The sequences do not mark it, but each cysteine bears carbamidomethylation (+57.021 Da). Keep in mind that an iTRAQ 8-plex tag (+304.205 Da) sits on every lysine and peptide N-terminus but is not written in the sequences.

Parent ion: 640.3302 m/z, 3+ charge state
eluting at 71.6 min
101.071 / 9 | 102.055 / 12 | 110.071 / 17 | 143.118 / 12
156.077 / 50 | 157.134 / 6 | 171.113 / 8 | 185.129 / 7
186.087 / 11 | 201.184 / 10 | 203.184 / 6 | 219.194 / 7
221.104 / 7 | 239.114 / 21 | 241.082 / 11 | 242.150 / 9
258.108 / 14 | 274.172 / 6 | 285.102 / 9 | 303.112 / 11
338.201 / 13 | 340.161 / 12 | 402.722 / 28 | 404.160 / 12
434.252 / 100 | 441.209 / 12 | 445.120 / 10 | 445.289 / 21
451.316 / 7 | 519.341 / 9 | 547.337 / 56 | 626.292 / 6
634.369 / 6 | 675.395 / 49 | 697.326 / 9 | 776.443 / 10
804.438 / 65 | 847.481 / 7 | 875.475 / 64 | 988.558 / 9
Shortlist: {"EIQEAIAVANATTM[+15.9949]H": "high"}
PTMs: oxidation on M14
Explained intensity: 82%
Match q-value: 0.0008
From protein: Glutamine-rich 1 (Qrich1, A0A8I6AW46)
Residues: 763-777
Observed mass: 1917.969 Da
Order not shown by the fragments: A7-T12
What each peak is:
101.071 / 9 <immonium Q> | 102.055 / 12 <immonium E> | 110.071 / 17 <immonium H> | 143.118 / 12 <internal-AV-CO>
156.077 / 50 <y1> | 157.134 / 6 <internal-AI-CO> | 171.113 / 8 <internal-AV> | 185.129 / 7 <internal-AI>
186.087 / 11 <internal-AN> | 201.184 / 10 <unassigned> | 203.184 / 6 <unassigned> | 219.194 / 7 <unassigned>
221.104 / 7 <unassigned> | 239.114 / 21 <y2-CH4SO> | 241.082 / 11 <unassigned> | 242.150 / 9 <internal-IQ>
258.108 / 14 <internal-QE> | 274.172 / 6 <unassigned> | 285.102 / 9 <y2-H2O> | 303.112 / 11 <y2>
338.201 / 13 <unassigned> | 340.161 / 12 <y3-CH4SO> | 402.722 / 28 <unassigned> | 404.160 / 12 <y3>
434.252 / 100 <b1> | 441.209 / 12 <y4-CH4SO> | 445.120 / 10 <unassigned> | 445.289 / 21 <unassigned>
451.316 / 7 <unassigned> | 519.341 / 9 <a2> | 547.337 / 56 <b2> | 626.292 / 6 <y6-CH4SO>
634.369 / 6 <unassigned> | 675.395 / 49 <b3> | 697.326 / 9 <y7-CH4SO> | 776.443 / 10 <a4>
804.438 / 65 <b4> | 847.481 / 7 <a5> | 875.475 / 64 <b5> | 988.558 / 9 <b6>

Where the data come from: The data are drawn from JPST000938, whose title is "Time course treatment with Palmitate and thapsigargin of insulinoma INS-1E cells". The biological material was derived from Rattus rattus. The sample: material: INS-1E insulinoma cells; strain: INS-1E. Proteins were subjected to digestion with trypsin. Fragmentation was carried out by HCD, with LTQ Orbitrap Velos as the instrument.